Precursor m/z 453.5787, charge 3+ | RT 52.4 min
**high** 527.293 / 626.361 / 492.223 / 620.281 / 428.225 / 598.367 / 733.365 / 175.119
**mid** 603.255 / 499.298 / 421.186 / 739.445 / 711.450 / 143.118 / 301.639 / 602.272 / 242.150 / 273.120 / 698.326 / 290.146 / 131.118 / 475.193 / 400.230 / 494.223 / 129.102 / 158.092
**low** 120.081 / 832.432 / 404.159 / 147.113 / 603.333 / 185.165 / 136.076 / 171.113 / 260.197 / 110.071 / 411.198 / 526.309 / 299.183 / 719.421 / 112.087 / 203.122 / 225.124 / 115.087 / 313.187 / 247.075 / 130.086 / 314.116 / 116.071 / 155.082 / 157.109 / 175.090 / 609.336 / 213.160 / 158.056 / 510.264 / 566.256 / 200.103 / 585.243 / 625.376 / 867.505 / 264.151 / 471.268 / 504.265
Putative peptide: RAAEVVLQAMDR (confidence 99%)
Formula: C56H99N19O18S | Calculated mass: 1357.7136 Da | Precursor mass error: +0.5 ppm | Matched intensity: 88% | Cleavages seen: 9 of 11 | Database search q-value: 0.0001 | Protein: Peptide deformylase (def, A0A857DIF8) | Location: 100-111 | Organism: Dehalobacter restrictus
Fragment matches:
m/z 175.119: y1
m/z 290.146: y2
m/z 421.186: y3
m/z 492.223: y4
m/z 620.281: y5
m/z 733.365: y6
m/z 832.432: y7
m/z 299.183: b3
m/z 428.225: b4
m/z 527.293: b5
m/z 264.151: b5(2+)
m/z 626.361: b6
m/z 739.445: b7
m/z 867.505: b8
m/z 157.109: y1-18
m/z 158.092: y1-17
m/z 273.120: y2-17
m/z 404.159: y3-17
m/z 475.193: y4-17
m/z 602.272: y5-18
m/z 603.255: y5-17
m/z 301.639: y5-18(2+)
m/z 411.198: b4-17
m/z 510.264: b5-17
m/z 609.336: b6-17
m/z 400.230: a4
m/z 499.298: a5
m/z 598.367: a6
m/z 711.450: a7
m/z 185.165: internal VL-28
m/z 200.103: internal QA
m/z 213.160: internal VL
m/z 242.150: internal LQ
m/z 247.075: internal MD
m/z 313.187: internal LQA
m/z 112.087: immonium R-17

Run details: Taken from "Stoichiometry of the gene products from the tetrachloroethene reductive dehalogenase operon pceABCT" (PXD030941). The sample was sourced from Dehalobacter restrictus. The digestion used trypsin. Fragmentation was carried out by HCD, with Orbitrap Exploris 480 as the instrument.